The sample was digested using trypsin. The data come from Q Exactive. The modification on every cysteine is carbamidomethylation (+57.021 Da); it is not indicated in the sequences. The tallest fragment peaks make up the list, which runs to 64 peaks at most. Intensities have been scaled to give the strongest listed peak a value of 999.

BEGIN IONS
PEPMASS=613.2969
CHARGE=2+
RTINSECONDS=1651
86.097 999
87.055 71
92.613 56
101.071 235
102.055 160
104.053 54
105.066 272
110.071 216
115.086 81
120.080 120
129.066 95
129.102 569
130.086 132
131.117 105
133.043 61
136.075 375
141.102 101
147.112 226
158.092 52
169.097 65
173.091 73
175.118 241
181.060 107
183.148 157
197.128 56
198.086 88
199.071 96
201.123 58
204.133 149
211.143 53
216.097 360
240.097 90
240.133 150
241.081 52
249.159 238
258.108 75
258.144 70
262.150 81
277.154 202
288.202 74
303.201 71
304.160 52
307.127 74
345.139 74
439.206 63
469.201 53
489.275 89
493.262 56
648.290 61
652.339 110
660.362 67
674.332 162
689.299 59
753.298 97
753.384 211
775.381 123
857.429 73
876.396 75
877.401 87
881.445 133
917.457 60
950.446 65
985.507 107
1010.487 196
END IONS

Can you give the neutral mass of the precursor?
The calculation (m/z − 1.00728) × 2 returns 1224.579 Da.

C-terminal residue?
R = arginine.

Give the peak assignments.
86.097 → Imm-L/I
87.055 → Imm-N
101.071 → Imm-Q
102.055 → Imm-E
136.075 → Imm-Y
158.092 → y(1)-NH3
175.118 → y(1)
198.086 → b(2)-H2O
199.071 → b(2)-NH3
216.097 → b(2)
262.150 → y(2)
345.139 → b(3)
489.275 → y(4)
652.339 → y(5)
753.384 → y(6)
881.445 → y(7)
1010.487 → y(8)

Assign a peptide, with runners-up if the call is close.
{"SQEQTYNLSR": 0.99}

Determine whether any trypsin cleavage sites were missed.
The peptide contains none.

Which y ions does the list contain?
y1, y2, y4, y5, y6, y7 and y8.

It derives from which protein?
Syntaxin binding protein 3 (STXBP3, A0A671TQL4), residues 475 to 484.